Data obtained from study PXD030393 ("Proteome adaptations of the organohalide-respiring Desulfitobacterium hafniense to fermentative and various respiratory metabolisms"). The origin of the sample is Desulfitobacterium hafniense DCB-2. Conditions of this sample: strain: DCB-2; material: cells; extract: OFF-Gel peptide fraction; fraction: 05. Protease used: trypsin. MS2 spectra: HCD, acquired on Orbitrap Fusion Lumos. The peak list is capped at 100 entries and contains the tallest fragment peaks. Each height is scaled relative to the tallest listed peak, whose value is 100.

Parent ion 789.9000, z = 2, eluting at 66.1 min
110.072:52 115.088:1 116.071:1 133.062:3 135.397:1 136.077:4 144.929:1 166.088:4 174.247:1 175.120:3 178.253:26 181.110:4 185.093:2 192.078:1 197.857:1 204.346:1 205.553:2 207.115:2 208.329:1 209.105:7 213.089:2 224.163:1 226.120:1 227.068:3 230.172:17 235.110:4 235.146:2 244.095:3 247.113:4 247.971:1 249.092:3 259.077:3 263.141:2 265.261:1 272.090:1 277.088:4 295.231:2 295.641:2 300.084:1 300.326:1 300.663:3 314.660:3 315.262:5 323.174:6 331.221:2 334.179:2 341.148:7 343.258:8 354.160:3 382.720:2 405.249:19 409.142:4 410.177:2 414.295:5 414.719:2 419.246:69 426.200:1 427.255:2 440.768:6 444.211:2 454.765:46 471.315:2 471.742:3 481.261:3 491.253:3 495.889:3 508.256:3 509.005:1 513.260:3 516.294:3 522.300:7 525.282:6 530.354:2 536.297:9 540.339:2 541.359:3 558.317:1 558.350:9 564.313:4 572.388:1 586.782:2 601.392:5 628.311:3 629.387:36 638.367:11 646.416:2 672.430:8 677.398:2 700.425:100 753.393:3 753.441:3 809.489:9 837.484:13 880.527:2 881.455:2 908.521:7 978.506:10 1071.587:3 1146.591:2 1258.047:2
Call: [+229.1629]-IAGSAAHAYVM[+15.9949]EN - 99%
Mods: a TMT 6/10/11-plex tag on the N-terminus and oxidation on M11 | Calculated monoisotopic mass: 1577.7711 Da | Precursor error: +9.1 ppm | Explained intensity: 69% | Backbone bonds with an ion: 11 of 12 | From protein: Urocanate reductase (Dhaf_4309, B8FUP4) | Protein positions: 475-487 | Peptide ends: one end was not made by the enzyme | Residues the ladder does not order: M11-E12
Fragment annotation: 110.072 imm(H), 133.062 y1, 136.077 imm(Y), 181.110 int. AH-CO, 207.115 int. AY-CO, 209.105 int. AH, 230.172 intact tag, 235.110 int. AY, 235.146 int. YV-CO, 244.095 y2-H2O, 247.113 int. VM[+15.9949], 249.092 int. M[+15.9949]E-CO, 259.077 int. M[+15.9949]E-H2O, 263.141 int. YV, 277.088 int. M[+15.9949]E, 315.262 a1, 334.179 int. AYV, 343.258 b1, 409.142 y3, 410.177 int. YVM[+15.9949], 414.295 b2, 419.246 b7^2, 444.211 y4-CH4SO, 454.765 b8^2, 471.315 b3, 530.354 a4, 536.297 b9^2, 540.339 b4-H2O, 558.350 b4, 601.392 a5, 629.387 b5, 672.430 a6, 700.425 b6, 809.489 a7, 837.484 b7, 880.527 a8, 908.521 b8, 1071.587 b9